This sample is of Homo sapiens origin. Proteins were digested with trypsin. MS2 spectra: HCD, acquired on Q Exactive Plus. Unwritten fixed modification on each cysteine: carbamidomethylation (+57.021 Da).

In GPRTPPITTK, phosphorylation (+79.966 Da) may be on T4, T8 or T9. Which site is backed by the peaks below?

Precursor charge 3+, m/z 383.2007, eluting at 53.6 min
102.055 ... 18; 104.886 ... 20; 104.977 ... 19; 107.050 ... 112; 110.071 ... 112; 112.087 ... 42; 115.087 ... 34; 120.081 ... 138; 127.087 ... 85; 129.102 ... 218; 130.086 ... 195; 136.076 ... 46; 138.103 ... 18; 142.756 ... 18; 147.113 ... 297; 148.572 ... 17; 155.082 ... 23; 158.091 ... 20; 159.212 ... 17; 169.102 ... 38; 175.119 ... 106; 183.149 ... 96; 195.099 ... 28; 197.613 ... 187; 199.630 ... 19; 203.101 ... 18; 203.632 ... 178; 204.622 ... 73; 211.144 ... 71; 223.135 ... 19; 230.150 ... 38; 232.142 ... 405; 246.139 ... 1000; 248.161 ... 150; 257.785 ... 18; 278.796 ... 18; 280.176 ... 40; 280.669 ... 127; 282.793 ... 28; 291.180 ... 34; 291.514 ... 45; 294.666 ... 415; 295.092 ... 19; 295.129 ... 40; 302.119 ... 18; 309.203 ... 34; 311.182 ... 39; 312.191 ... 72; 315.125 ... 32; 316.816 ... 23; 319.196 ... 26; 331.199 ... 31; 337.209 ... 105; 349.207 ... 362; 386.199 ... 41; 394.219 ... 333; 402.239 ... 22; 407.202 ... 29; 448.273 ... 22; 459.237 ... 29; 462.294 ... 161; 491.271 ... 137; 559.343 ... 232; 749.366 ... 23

T4 accounts for y3 at 349.207, y4 at 462.294 and y5 at 559.343, which T8 cannot do. A modification at T4 accounts for y3 at 349.207, y4 at 462.294 and y5 at 559.343, whereas one at T9 does not. The site of modification is T4; the peptide is GPRT[Phospho]PPITTK.

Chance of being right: 99%
Fragment assignments:
147.113	y1
248.161	y2
349.207	y3
462.294	y4
559.343	y5
280.176	y5^2
155.082	b2
311.182	b3
295.129	b5^2
129.102	y1-H2O
130.086	y1-NH3
230.150	y2-H2O
331.199	y3-H2O
223.135	y4-NH3^2
448.273	y8-H3PO4^2
394.219	b4-H3PO4
197.613	b4-H3PO4^2
491.271	b5-H3PO4
246.139	b5-H3PO4^2
294.666	b6-H3PO4^2
127.087	a2
183.149	internal PI-CO
203.101	internal TT
211.144	internal PI
312.191	internal PIT
112.087	immonium R-NH3